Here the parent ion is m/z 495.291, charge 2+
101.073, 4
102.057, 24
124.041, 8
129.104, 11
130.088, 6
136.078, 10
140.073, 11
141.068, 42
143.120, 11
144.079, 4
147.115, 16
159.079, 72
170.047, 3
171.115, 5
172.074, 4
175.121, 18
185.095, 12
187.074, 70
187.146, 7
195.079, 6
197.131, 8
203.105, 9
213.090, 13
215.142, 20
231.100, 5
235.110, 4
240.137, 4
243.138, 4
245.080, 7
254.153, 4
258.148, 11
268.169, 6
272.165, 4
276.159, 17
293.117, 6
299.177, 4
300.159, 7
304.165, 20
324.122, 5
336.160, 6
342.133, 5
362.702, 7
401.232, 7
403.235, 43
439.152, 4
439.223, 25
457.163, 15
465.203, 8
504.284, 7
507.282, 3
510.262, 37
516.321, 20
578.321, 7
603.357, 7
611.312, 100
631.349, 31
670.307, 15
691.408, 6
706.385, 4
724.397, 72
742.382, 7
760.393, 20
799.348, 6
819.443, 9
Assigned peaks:
147.115,y1
507.282,y5
578.321,y6
691.408,y7
171.115,b2
299.177,b3
129.104,y1-H2O
130.088,y1-NH3
401.232,y8-H2O 2+
143.120,a2
101.073,imm. Q
Putative peptide: AVQLASATTK
P(correct): 99%
Mods: none
Molecular formula: C42H76N12O15
Explained intensity: 8%
Cleavages seen: 5 of 9
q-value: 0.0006
Neutral mass: 988.567 Da
Order not shown by the fragments: A1-V2, S6-T9
Further peaks fit a co-eluting peptide: ETEDIVER (2+, m/z 495.75): y1 175.121, b2 231.100, y2 304.165, y3 403.235, y4 516.321, y5 631.349, y6 760.393

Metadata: Sample details: material: bacterial cells; medium: meat simulation medium; time: exponential growth phase. For digestion, trypsin was used. The peptide ions were fragmented by HCD; the mass spectrometer was Q Exactive HF-X.